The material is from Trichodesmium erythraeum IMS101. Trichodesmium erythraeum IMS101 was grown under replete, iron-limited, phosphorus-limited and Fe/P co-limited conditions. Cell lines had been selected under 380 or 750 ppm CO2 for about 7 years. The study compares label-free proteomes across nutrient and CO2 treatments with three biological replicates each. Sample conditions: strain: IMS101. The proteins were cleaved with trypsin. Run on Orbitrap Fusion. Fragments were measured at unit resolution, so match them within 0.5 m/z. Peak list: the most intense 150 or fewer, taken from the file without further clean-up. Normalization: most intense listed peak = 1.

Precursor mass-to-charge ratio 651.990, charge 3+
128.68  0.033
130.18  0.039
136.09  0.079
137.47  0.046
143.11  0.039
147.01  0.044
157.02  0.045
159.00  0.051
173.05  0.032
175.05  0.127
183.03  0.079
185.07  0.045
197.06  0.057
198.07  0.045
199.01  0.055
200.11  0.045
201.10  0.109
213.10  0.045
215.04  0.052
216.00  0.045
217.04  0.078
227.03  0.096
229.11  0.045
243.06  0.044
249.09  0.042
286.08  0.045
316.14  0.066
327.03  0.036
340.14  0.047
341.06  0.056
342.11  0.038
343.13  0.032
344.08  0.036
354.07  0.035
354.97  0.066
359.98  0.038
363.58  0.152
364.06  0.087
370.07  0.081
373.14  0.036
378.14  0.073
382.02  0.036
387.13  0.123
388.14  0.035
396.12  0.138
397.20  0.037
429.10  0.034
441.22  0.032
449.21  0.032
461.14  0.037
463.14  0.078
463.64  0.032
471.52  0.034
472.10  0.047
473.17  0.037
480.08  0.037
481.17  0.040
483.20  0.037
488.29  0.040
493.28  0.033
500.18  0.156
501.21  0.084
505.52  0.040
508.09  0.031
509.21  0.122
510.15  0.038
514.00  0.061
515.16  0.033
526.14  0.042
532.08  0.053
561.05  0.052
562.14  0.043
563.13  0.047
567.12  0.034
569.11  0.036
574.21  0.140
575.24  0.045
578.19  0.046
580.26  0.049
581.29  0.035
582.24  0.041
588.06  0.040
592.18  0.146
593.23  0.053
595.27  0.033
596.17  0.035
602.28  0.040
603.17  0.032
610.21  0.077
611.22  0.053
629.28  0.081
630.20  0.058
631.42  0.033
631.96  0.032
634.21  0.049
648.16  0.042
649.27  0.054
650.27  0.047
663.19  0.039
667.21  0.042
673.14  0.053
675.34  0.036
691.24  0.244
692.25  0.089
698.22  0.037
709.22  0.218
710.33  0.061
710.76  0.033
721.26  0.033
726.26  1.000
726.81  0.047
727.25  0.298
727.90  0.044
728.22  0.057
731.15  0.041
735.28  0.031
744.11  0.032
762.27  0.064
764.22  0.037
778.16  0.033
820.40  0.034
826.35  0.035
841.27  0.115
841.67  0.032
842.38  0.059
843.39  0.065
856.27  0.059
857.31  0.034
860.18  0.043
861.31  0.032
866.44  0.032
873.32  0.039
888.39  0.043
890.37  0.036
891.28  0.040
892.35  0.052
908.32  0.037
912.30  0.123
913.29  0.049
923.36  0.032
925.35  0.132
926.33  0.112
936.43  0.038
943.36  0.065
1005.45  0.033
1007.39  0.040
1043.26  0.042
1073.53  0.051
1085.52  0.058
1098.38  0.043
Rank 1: EHEITVFSVADPELPDR
Assignment confidence: 99%
Modified residues: none
Monoisotopic mass: 1952.9480 Da
Backbone bonds with an ion: 13 of 16
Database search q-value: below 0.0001
Peak identities: 175.05 is y1, 387.13 is y3, 500.18 is y4, 629.28 is y5, 726.26 is y6, 363.58 is y6 2+, 841.27 is y7, 912.30 is y8, 396.12 is b3, 509.21 is b4, 610.21 is b5, 709.22 is b6, 856.27 is b7, 943.36 is b8, 370.07 is y3-NH3, 592.18 is b5-H2O, 691.24 is b6-H2O, 925.35 is b8-H2O, 388.14 is y3 iso1, 397.20 is b3 iso1, 510.15 is b4 iso1, 593.23 is b5-H2O iso1, 692.25 is b6-H2O iso1, 710.33 is b6 iso1, 857.31 is b7 iso1, 913.29 is y8 iso1